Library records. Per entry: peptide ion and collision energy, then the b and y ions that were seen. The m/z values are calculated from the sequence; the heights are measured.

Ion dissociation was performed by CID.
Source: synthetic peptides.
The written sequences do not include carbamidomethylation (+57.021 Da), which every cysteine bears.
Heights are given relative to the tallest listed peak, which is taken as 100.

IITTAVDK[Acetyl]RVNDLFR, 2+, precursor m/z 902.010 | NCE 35
322.187	2	y2
435.271	65	y3
500.308	2	b5
545.312	86	y8^2
550.298	3	y4
570.343	1	b10^2
602.825	3	y9^2
664.341	7	y5
684.878	1	b12^2
687.878	2	y11^2
714.403	3	b7
738.402	3	y12^2
763.410	10	y6
788.926	3	y13^2
845.468	2	y14^2
884.509	9	b8
1040.610	4	b9
1089.616	14	y8
1139.678	3	b10
1204.643	2	y9
1253.721	4	b11
1368.748	100	b12
1481.832	4	b13
1628.901	10	b14

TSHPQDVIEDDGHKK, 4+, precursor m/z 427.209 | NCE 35
147.113	2	y1
189.087	1	b2
195.443	1	y5^3
235.148	10	y4^2
275.208	2	y2
276.132	3	b5^2
276.800	1	y7^3
292.661	20	y5^2
314.494	9	y8^3
326.146	14	b3
333.646	8	b6^2
347.517	5	y9^3
350.175	11	y6^2
383.180	14	b7^2
385.860	2	y10^3
412.267	11	y3
414.696	32	y7^2
439.722	2	b8^2
460.897	100	y12^3
469.288	3	y4
471.238	69	y8^2
504.243	4	b9^2
506.583	24	y13^3
520.772	13	y9^2
535.594	83	y14^3
551.257	3	b5
561.757	6	b10^2
578.286	12	y10^2
584.315	4	y5
619.270	2	b11^2
642.315	1	y11^2
647.781	5	b12^2
666.284	11	b6
690.841	17	y12^2
699.342	4	y6
765.353	9	b7
828.385	1	y7
878.437	2	b8

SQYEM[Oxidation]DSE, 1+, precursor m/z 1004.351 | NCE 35
350.119	12	y3
379.161	8	b3
497.155	56	y4
508.204	24	b4
626.197	60	y5
655.239	48	b5
770.266	52	b6
789.261	100	y6
857.298	60	b7
917.319	4	y7

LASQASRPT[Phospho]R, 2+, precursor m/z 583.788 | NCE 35
175.119	20	y1
185.128	7	b2
272.160	6	b3
348.663	1	y5^2
356.133	11	y2
357.698	5	b7^2
400.219	12	b4
406.225	5	b8^2
448.211	12	y7^2
453.186	47	y3
471.256	13	b5
491.727	100	y8^2
496.732	9	b9^2
527.245	9	y9^2
558.288	6	b6
609.287	15	y4
696.319	37	y5
714.389	81	b7
767.356	29	y6
811.442	10	b8
895.415	29	y7
982.447	7	y8
992.456	17	b9
1053.484	2	y9

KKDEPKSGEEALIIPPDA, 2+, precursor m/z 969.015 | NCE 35
302.135	3	y3
399.187	56	y4
501.267	2	b4
512.271	5	y5
625.356	1	y6
656.841	2	b12^2
713.383	5	b13^2
726.414	2	b6
769.925	18	b14^2
783.406	1	y15^2
809.477	3	y8
813.446	2	b7
818.451	11	b15^2
840.920	2	y16^2
866.978	3	b16^2
904.967	5	y17^2
924.491	26	b17^2
938.519	7	y9
999.511	2	b9
1128.553	2	b10
1199.590	1	b11
1312.674	3	b12
1425.758	13	b13
1436.763	4	y14
1538.842	100	b14
1565.806	2	y15

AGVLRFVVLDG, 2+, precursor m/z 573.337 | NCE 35
191.066	12	y2
228.134	2	b3
304.150	28	y3
341.218	2	b4
372.232	3	b7^2
403.219	32	y4
421.766	22	b8^2
459.774	2	y8^2
478.308	66	b9^2
497.319	11	b5
502.287	7	y5
509.308	5	y9^2
535.821	85	b10^2
537.819	4	y10^2
644.388	6	b6
649.356	5	y6
743.456	80	b7
805.457	4	y7
842.525	100	b8
918.541	4	y8
955.609	53	b9

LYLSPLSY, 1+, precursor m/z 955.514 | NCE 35
269.113	1	y2
382.197	1	y3
477.271	4	b4
479.250	100	y4
566.282	33	y5
574.324	10	b5
679.366	12	y6
687.408	27	b6
774.440	34	b7
842.429	2	y7

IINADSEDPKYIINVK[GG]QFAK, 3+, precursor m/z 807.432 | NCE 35
227.175	1	b2
341.218	9	b3
365.218	3	y3
412.255	6	b4
417.745	3	y6^2
474.767	7	y7^2
493.277	7	y4
527.282	8	b5
531.309	6	y8^2
542.269	1	b10^2
587.851	2	y9^2
614.314	6	b6
623.801	5	b11^2
669.382	3	y10^2
680.343	5	b12^2
733.430	7	y11^2
735.415	42	y5
736.885	22	b13^2
743.357	10	b7
781.956	58	y12^2
793.907	10	b14^2
834.483	12	y6
839.470	10	y13^2
843.441	11	b15^2
858.384	19	b8
903.991	14	y14^2
947.507	49	y15^2
948.526	44	y7
955.437	3	b9
964.510	5	b16^2
1005.021	42	y16^2
1028.539	2	b17^2
1040.539	79	y17^2
1061.610	15	y8
1083.532	2	b10
1097.561	100	y18^2
1102.073	6	b18^2
1137.592	14	b19^2
1154.103	12	y19^2
1174.694	3	y9
1246.595	6	b11
1337.758	2	y10
1359.679	5	b12
1472.763	3	b13
1562.905	9	y12
1685.875	3	b15

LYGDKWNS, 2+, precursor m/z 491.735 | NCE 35
220.093	1	y2
277.155	36	b2
334.176	2	b3
406.172	2	y3
435.193	5	y7^2
439.214	15	b7^2
449.203	4	b4
534.267	3	y4
577.298	1	b5
649.294	3	y5
706.315	100	y6
763.377	3	b6
869.379	7	y7
877.420	4	b7

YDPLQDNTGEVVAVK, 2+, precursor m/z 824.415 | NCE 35
317.218	3	y3
416.287	2	y4
489.234	2	b4
580.301	1	y11^2
617.293	4	b5
685.370	100	y13^2
701.419	3	y7
732.320	2	b6
742.883	2	y14^2
802.467	2	y8
916.510	5	y9
947.411	1	b8
1031.537	11	y10
1159.595	7	y11
1232.543	1	b11
1331.611	3	b12
1402.649	1	b13
1501.717	2	b14

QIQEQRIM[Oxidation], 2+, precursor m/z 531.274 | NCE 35
166.053	30	y1
242.150	13	b2
279.137	26	y2
370.208	9	b3
392.209	9	b6^2
410.703	30	y6^2
435.238	70	y3
448.751	17	b7^2
467.245	17	y7^2
499.251	100	b4

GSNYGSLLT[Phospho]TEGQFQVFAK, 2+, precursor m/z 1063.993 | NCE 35
365.218	33	y3
422.167	5	b4
464.287	22	y4
479.188	2	b5
527.272	3	y9^2
566.221	4	b6
592.345	24	y5
668.303	2	y11^2
679.305	9	b7
724.845	1	y12^2
739.414	62	y6
781.387	2	y13^2
792.389	17	b8
853.413	5	y15^2
867.472	25	y7
924.494	100	y8
934.945	22	y16^2
973.403	2	b9
991.967	13	y17^2
1035.483	16	y18^2
1053.536	46	y9
1074.450	1	b10
1154.584	53	y10
1203.493	9	b11
1335.598	71	y11
1388.573	9	b13
1448.682	36	y12
1535.641	5	b14
1561.766	18	y13
1648.798	10	y14
1663.700	8	b15
1705.820	11	y15
1762.768	11	b16
1868.883	1	y16
1909.837	9	b17
1980.874	2	b18

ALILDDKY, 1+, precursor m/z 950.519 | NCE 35
298.213	53	b3
310.176	26	y2
411.297	41	b4
425.203	59	y3
526.324	45	b5
540.230	67	y4
641.350	100	b6
653.314	98	y5
766.398	65	y6
769.445	96	b7
879.482	4	y7